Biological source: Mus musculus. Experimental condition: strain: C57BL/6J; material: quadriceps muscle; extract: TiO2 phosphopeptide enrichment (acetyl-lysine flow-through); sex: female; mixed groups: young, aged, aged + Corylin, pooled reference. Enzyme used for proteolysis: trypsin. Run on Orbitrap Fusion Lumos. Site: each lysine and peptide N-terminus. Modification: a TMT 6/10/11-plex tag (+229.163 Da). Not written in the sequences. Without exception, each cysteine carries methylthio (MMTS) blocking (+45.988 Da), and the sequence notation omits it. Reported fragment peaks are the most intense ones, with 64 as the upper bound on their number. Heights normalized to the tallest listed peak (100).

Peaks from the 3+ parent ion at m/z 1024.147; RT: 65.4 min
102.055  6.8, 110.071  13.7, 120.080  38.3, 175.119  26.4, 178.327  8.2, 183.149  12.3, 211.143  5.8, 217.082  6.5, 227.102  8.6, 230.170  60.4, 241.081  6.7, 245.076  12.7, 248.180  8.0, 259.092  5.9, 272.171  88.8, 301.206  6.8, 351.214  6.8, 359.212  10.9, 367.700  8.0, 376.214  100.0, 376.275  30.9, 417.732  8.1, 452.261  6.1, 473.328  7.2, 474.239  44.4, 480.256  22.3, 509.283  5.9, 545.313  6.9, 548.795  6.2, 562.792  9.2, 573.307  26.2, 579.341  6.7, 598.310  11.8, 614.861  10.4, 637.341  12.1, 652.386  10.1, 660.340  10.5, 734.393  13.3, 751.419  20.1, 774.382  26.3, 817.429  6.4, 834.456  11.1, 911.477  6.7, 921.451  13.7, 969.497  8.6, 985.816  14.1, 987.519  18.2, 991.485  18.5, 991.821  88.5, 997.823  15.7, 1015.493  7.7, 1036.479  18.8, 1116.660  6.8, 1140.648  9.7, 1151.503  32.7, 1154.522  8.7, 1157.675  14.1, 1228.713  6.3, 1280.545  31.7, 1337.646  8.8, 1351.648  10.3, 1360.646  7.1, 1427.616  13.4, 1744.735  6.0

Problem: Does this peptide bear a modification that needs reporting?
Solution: Yep: phosphorylation on T18.

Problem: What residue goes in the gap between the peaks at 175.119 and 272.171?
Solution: The step is 97.052; proline (P) has residue mass 97.053 and matches it.

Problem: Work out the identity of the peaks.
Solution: 175.119 = y1 +R | 272.171 = y2 +P | 751.419 = y6 | 376.214 = y6^2 | 359.212 = b1 +E | 474.239 = b2 +D | 573.307 = b3 +V | 660.340 = b4 +S | 774.382 = b5 +N | 921.451 = b6 +F | 1036.479 = b7 +D | 1151.503 = b8 +D | 1280.545 = b9 +E | 1427.616 = b10 +F | 1744.735 = b13 +TSE | 637.341 = y5-NH3 | 734.393 = y6-NH3 | 367.700 = y6-NH3^2 | 834.456 = y7-H3PO4 | 417.732 = y7-H3PO4^2 | 1157.675 = y10-H3PO4 | 579.341 = y10-H3PO4^2 | 1228.713 = y11-H3PO4 | 614.861 = y11-H3PO4^2 | 911.477 = y16-H3PO4^2 | 545.313 = a3 | 991.485 = p-H3PO4^3 | 183.149 = int(PI-CO) | 211.143 = int(PI) | 217.082 = int(SE) | 227.102 = int(EP) | 245.076 = int(DE) | 351.214 = int(PPR) | 480.256 = int(PPRE) | 102.055 = imm. E | 120.080 = imm. F | 230.170 = cleaved tag

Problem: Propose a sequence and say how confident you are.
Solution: EDVSNFDDEFTSEAPILT[+79.9663]PPREPR
Est. probability: 99%

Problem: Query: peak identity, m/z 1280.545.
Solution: Identity of m/z 1280.545: b9 - the first 9 residues (EDVSNFDDE), charge 1+.

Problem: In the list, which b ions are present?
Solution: b1, b2, b3, b4, b5, b6, b7, b8, b9, b10 and b13.